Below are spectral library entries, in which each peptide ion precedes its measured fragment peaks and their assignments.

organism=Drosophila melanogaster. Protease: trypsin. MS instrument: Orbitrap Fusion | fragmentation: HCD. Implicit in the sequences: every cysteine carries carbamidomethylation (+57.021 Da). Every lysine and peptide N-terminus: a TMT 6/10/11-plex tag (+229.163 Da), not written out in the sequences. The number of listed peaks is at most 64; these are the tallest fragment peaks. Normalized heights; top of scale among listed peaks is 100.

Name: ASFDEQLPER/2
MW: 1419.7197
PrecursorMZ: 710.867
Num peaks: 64
112.09 12 R-NH3 immonium
116.07 6
120.08 68 F immonium
158.09 15 y1-NH3
173.15 9
175.12 100 y1
176.11 23
176.16 7
188.16 11
199.11 15 internal PE-CO
217.08 9 internal DE-CO
221.13 12
226.12 7
227.10 31 internal PE
227.96 14
230.17 94 cleaved tag
240.10 7 internal EQ-H2O
244.13 10
245.08 21 internal DE
258.11 7 internal EQ
269.12 7
273.21 24 a1
287.13 9 y2-NH3
301.21 33 b1
341.18 10
350.13 7 internal SFD
360.24 6 a2
366.18 10
373.13 7 internal DEQ
376.28 14
384.19 67 y3-NH3
388.24 22 b2
401.21 47 y3
469.22 7
497.27 9 y4-NH3
507.31 9 a3
514.30 12 y4
535.31 18 b3
598.26 11
642.36 35 y5
650.33 94 b4
701.86 9 parent-H2O++
714.29 8
751.38 13 a5
753.39 7 y6-H2O
771.40 88 y6
779.38 62 b5
796.40 22
813.36 8
879.44 30 a6
886.42 12 y7
907.44 86 b6
992.52 13 a7
1020.52 27 b7
1033.49 12 y8
1057.43 7
1120.52 30 y9
1191.56 24
1245.58 12
1248.58 12
1262.59 55
1263.60 63
1265.61 25
1266.60 37
Estimated confidence: confident, 99%